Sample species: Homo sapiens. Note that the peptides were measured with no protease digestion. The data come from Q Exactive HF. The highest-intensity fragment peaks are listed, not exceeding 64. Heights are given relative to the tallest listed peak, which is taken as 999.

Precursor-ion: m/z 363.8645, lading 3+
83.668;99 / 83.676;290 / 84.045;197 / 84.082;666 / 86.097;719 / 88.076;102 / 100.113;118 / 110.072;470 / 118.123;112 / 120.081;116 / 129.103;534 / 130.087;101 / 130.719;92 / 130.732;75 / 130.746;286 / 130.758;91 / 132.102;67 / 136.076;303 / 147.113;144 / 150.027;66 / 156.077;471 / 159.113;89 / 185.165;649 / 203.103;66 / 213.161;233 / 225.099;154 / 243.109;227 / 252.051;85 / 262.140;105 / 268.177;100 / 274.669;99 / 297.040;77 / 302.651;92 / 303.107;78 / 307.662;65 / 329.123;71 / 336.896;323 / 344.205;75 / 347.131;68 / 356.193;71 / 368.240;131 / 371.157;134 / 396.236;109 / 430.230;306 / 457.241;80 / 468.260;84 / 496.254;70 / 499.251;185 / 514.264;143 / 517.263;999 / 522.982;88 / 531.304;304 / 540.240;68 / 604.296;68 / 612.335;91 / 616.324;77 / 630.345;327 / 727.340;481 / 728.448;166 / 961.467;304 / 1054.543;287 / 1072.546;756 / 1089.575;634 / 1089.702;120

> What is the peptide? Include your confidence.
1. KRQYGTISH | 99%

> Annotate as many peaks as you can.
  86.097 imm(L/I)
  84.082 imm(K-17)
  156.077 y1
  110.072 imm(H)
  136.076 imm(Y)
  243.109 y2
  84.045 imm(Q-17)
  225.099 y2-18
  514.264 y5
  396.236 b3-17
  268.177 b2-17
  457.241 y4
  616.324 b5-17
  356.193 y3
  496.254 y5-18